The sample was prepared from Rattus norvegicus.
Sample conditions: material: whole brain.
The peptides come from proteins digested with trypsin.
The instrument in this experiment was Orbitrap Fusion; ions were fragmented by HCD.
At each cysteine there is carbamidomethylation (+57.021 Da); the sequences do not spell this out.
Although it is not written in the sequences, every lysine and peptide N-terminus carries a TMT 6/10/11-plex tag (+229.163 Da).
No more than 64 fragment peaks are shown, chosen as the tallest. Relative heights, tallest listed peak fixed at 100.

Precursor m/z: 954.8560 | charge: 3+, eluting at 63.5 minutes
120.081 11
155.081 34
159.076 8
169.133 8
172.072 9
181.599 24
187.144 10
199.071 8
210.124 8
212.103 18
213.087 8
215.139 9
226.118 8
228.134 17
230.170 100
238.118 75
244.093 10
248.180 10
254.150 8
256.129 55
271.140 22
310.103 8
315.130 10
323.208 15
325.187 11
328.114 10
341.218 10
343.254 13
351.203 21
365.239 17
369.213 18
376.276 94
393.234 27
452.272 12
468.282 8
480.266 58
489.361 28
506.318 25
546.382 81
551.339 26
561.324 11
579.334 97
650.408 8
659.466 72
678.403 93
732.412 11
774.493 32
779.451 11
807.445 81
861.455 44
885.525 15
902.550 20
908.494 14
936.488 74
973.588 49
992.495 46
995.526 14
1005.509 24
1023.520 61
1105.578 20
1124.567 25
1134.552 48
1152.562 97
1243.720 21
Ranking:
1) YSVVEESEPGTLVGNVAQDLGLK (high)
PTMs: only the fixed ones
Molecular formula: C121[13C]8H210N28[15N]2O42
Calculated mass: 2861.5428 Da
Backbone bonds with an ion: 16 of 22
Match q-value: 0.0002
From protein: Protocadherin gamma-C5 (Pcdhgc5, C6JUM5)
Protein positions: 33-55
Species: Rattus norvegicus
Stretches of unproven order: P9-V13, G14-V16
Assignments: 155.08 [int. PG], 159.08 [int. GT], 172.07 [int. GN], 187.14 [int. TL-CO], 215.14 [int. TL], 230.17 [cleaved tag], 238.12 [int. PGT-H2O], 244.09 [int. QD], 256.13 [int. PGT], 271.14 [int. VGN], 315.13 [int. AQD], 365.24 [a1+], 369.21 [int. PGTL], 376.28 [y1+], 393.23 [b1+], 452.27 [a2+], 468.28 [int. PGTLV], 480.27 [b2+], 489.36 [y2+], 546.38 [y3+], 551.34 [a3+], 561.32 [b3-H2O+], 579.33 [b3+], 650.41 [a4+], 659.47 [y4+], 678.40 [b4+], 774.49 [y5+], 779.45 [a5+], 807.45 [b5+], 885.53 [y6-NH3+], 902.55 [y6+], 908.49 [a6+], 936.49 [b6+], 973.59 [y7+], 995.53 [a7+], 1005.51 [b7-H2O+], 1023.52 [b7+], 1124.57 [a8+], 1134.55 [b8-H2O+], 1152.56 [b8+], 1243.72 [y10+]